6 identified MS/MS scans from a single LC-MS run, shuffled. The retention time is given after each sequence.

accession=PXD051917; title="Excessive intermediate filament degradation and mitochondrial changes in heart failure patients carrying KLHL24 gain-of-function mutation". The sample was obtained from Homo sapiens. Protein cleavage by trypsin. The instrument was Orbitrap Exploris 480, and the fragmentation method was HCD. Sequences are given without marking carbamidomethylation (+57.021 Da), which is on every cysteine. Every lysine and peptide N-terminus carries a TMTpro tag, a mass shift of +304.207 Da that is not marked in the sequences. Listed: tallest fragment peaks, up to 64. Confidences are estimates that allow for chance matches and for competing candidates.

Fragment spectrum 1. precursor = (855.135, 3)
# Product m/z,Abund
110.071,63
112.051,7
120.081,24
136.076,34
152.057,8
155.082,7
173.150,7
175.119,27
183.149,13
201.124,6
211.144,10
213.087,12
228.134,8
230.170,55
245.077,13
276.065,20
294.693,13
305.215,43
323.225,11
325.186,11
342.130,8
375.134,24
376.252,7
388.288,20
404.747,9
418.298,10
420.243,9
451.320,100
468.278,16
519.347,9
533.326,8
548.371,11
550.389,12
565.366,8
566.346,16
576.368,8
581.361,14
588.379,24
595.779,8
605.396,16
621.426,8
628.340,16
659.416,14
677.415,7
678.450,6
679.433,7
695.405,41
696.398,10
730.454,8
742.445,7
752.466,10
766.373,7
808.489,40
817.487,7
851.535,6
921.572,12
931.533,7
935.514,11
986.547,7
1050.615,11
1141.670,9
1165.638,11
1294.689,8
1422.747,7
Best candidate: YLNILEDEQPLNSAAHK [99%]
Fragment matches: 110.07 -> imm(H); 136.08 -> imm(Y); 183.15 -> int(PL-CO); 211.14 -> int(PL); 228.13 -> int(LN); 245.08 -> int(ED); 294.69 -> y2++; 305.22 -> whole tag; 325.19 -> int(PLN); 451.32 -> y1; 468.28 -> b1; 581.36 -> b2; 588.38 -> y2; 659.42 -> y3; 695.41 -> b3; 730.45 -> y4; 808.49 -> b4; 817.49 -> y5; 921.57 -> b5; 931.53 -> y6; 1050.62 -> b6; 1141.67 -> y8; 1165.64 -> b7; 1294.69 -> b8; 1422.75 -> b9
Recorded at 107.7 min

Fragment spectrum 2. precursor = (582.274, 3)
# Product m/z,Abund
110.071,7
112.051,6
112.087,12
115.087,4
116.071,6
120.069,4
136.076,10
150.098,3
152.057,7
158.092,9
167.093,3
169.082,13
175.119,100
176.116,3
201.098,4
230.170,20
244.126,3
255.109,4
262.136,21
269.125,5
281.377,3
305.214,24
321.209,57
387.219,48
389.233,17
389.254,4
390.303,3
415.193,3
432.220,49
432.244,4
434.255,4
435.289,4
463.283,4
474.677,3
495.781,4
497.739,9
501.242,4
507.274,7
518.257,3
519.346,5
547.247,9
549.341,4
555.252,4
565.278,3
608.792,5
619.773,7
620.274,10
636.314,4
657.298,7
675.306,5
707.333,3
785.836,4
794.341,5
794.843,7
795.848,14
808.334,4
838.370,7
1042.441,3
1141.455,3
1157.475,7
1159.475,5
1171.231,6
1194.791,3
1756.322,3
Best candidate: SDEDRYQN[+0.9840]GAER [99%]
Fragment matches: 112.09 -> imm(R-NH3); 136.08 -> imm(Y); 158.09 -> y1-NH3; 175.12 -> y1; 305.21 -> whole tag; 415.19 -> y4-NH3; 432.22 -> y4; 497.74 -> y8++; 507.27 -> b2; 547.25 -> y5; 555.25 -> y9++; 619.77 -> y10++; 620.27 -> y10++ isotope; 636.31 -> b3; 657.30 -> b8++; 675.31 -> y6; 838.37 -> y7
Recorded at 38.6 min

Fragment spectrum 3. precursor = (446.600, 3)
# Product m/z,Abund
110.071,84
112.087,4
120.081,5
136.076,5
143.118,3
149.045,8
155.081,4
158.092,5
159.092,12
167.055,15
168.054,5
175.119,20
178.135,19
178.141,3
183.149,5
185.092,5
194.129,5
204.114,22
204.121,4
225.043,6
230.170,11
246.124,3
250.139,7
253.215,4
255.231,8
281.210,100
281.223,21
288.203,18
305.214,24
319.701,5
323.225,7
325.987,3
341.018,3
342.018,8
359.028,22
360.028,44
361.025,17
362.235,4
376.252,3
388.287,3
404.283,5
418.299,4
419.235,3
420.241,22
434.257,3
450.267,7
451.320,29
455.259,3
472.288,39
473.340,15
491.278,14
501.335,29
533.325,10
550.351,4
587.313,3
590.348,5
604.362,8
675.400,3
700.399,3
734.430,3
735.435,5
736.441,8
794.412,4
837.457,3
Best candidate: PVHIDPISR [98%]
Fragment matches: 110.07 -> imm(H); 112.09 -> imm(R-NH3); 158.09 -> y1-NH3; 175.12 -> y1; 305.21 -> whole tag; 319.70 -> b3++; 419.24 -> y7++; 455.26 -> y4-NH3; 472.29 -> y4; 473.34 -> a2; 501.34 -> b2; 587.31 -> y5; 700.40 -> y6; 837.46 -> y7
Recorded at 74.8 min

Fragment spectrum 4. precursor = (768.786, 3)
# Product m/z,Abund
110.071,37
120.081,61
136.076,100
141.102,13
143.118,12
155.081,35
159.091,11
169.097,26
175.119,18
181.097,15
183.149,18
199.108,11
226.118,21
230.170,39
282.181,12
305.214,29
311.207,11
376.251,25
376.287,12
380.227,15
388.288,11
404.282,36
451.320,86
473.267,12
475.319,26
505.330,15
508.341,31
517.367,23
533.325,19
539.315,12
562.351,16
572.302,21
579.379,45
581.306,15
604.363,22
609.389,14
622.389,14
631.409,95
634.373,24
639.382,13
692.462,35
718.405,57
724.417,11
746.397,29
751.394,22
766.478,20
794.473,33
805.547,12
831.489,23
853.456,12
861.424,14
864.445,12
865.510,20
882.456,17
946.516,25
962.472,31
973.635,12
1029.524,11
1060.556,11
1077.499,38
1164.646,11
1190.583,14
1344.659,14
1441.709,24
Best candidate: AVENIN[+0.9840]NTLGPALLQK [85%]; or AVENINN[+0.9840]TLGPALLQK [10%]
Fragment matches (best match): 226.12 -> int(GPA); 282.18 -> int(PAL); 305.21 -> whole tag; 376.25 -> b1; 451.32 -> y1; 475.32 -> b2; 562.35 -> y2-NH3; 579.38 -> y2; 604.36 -> b3; 692.46 -> y3; 718.41 -> b4; 805.55 -> y4; 831.49 -> b5; 946.52 -> b6; 973.64 -> y6; 1060.56 -> b7
Recorded at 114.1 min

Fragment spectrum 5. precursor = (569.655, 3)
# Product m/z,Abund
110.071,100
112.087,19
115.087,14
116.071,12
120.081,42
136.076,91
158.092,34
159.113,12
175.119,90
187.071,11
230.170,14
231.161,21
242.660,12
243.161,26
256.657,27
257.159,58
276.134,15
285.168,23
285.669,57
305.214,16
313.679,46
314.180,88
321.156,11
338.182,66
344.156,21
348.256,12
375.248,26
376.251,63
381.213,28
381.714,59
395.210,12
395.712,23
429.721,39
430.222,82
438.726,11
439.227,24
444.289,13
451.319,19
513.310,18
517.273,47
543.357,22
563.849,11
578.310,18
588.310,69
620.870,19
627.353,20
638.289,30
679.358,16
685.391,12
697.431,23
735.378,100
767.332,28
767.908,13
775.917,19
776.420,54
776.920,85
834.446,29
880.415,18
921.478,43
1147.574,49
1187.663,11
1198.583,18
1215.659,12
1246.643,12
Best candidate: RVPGLIEGNEYR [99%]
Fragment matches: 112.09 -> imm(R-NH3); 136.08 -> imm(Y); 158.09 -> y1-NH3; 175.12 -> y1; 231.16 -> b1++; 305.21 -> whole tag; 321.16 -> y2-NH3; 338.18 -> y2; 543.36 -> b2-NH3; 563.85 -> b8++; 620.87 -> b9++; 638.29 -> y5; 685.39 -> b10++; 697.43 -> b4-NH3; 767.33 -> y6; 880.42 -> y7; 1147.57 -> y10; 1246.64 -> y11
Recorded at 76.6 min

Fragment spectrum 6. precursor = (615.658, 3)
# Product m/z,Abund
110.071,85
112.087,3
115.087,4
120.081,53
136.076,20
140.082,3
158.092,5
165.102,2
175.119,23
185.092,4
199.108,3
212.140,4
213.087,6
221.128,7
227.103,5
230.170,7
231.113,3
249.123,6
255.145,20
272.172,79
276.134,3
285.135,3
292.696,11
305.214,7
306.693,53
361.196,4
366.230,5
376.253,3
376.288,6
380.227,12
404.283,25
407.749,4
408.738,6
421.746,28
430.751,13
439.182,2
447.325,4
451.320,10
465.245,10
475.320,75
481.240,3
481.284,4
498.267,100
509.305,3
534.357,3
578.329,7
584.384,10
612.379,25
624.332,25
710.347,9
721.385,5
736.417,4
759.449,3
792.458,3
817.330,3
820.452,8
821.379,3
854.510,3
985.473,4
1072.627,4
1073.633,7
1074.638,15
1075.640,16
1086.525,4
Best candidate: VAHFTFQPDPEPR [99%]
Fragment matches: 110.07 -> imm(H); 112.09 -> imm(R-NH3); 120.08 -> imm(F); 158.09 -> y1-NH3; 175.12 -> y1; 185.09 -> int(PD-CO); 199.11 -> int(PE-CO); 213.09 -> int(PD); 221.13 -> int(FT-CO); 227.10 -> int(PE); 231.11 -> int(FT-H2O); 249.12 -> int(FT); 255.15 -> y2-NH3; 272.17 -> y2; 276.13 -> int(FQ); 285.14 -> int(HF); 305.21 -> whole tag; 306.69 -> b3++; 376.29 -> a1; 380.23 -> b4++; 404.28 -> b1; 421.75 -> b5-H2O++; 430.75 -> b5++; 439.18 -> int(PDPE); 447.33 -> a2; 475.32 -> b2; 481.24 -> y4-NH3; 498.27 -> y4; 584.38 -> a3; 612.38 -> b3; 710.35 -> y6; 759.45 -> b4; 821.38 -> y7-NH3; 985.47 -> y8; 1086.53 -> y9
Recorded at 86.5 min